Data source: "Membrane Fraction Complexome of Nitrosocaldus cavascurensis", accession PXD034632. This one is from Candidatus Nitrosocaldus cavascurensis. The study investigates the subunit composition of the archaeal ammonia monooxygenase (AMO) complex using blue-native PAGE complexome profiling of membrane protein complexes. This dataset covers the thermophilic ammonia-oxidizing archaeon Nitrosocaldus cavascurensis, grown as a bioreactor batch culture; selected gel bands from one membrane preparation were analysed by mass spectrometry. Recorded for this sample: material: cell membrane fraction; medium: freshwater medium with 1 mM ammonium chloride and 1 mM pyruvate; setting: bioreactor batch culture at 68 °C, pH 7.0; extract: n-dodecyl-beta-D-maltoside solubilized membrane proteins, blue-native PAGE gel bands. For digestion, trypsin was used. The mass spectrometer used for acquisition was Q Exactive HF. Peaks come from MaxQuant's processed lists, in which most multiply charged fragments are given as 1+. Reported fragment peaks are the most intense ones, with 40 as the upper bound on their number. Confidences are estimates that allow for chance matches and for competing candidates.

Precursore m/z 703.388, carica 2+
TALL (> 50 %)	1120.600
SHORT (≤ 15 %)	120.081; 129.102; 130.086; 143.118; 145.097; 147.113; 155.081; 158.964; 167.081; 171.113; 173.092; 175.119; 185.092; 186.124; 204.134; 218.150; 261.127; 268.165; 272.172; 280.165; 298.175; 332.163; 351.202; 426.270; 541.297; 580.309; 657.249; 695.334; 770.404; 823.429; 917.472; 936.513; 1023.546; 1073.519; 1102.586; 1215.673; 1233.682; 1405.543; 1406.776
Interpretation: ATLPSIKDTQFGK
Confidence: very high
Mods: none; Chemical formula: C63H104N16O20; Monoisotopic mass: 1404.7613 Da; Bond coverage: 10 of 12; Source protein: PEFG-CTERM sorting domain-containing protein (NCAV_1599, A0A2K5ASZ0); Position in protein: 103-115; Observed mass: 1404.761 Da; Order not shown by the fragments: A1-T2, T9-Q10
Interpreted peaks: y10+ 1120.600; b3-H2O+ 268.165; y11+ 1233.682; y9+ 1023.546; y7+ 823.429; b2+ 173.092; y10-H2O+ 1102.586; y6+ 695.334; y1-H2O+ 129.102; y2+ 204.134; y3+ 351.202; y5+ 580.309; y1+ 147.113; y8+ 936.513; b2-H2O+ 155.081; internal PS 185.092; a2+ 145.097; imm. F 120.081; internal LPS-H2O 280.165; y1-NH3+ 130.086; internal LPS 298.175; internal PSIK 426.270; internal PSIKD 541.297; y11-H2O+ 1215.673; y2-H2O+ 186.124; internal PS-H2O 167.081